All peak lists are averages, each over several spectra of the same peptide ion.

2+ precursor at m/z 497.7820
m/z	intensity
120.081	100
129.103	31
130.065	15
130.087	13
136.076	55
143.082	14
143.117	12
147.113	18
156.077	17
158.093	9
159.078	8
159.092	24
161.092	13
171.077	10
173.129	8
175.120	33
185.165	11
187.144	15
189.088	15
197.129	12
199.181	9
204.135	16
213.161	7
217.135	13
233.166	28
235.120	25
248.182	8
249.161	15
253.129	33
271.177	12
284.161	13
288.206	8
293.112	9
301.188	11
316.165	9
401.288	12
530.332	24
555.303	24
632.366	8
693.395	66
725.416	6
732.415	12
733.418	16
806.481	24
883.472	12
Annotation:
y5 693.395
immonium Y 136.076
y1 175.120
y4 530.332
y6 806.481
b2 189.088
a2 161.092
b3-H2O 284.161
y2-NH3 271.177
y3 401.288
b2-H2O 171.077
y1-NH3 158.093
y2 288.206
Potential peptides:
1) STIYELIR	99%
Modified residues: none
Formula: C45H75N11O14
Monoisotopic mass: 993.5495 Da
Explained intensity: 35%
Order not fixed by the main ion series: S1-T2

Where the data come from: Source organism: Escherichia coli. Fragmentation used: HCD.